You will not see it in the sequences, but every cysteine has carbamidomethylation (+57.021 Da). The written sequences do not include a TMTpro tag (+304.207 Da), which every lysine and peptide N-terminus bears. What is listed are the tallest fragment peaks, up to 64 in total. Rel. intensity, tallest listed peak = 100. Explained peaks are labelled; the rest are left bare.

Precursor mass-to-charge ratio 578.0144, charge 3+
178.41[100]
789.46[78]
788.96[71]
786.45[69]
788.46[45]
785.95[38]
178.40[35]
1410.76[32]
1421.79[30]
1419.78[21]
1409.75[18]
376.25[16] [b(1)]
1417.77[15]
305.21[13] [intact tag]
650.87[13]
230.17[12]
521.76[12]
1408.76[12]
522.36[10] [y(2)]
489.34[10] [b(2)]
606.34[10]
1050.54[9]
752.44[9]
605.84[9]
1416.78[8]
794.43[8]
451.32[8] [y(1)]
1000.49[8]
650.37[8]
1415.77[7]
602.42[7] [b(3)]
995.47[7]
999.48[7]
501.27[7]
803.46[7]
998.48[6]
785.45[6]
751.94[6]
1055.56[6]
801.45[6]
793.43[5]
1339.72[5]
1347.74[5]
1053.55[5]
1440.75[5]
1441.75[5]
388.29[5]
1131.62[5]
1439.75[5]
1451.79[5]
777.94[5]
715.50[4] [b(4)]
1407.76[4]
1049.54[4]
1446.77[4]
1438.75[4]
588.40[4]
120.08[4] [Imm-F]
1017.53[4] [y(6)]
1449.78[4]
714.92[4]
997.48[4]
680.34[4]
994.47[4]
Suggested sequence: AIILFNPDAK with a sodium ion in place of a proton (+21.982 Da) (unlocalised)
Posterior probability: 40%
Measured neutral mass: 1731.021 Da

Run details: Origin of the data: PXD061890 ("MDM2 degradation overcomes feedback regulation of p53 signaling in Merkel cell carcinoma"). Sample source (organism): Homo sapiens. Peptides were generated by digestion with trypsin. Acquisition: HCD on Orbitrap Fusion Lumos.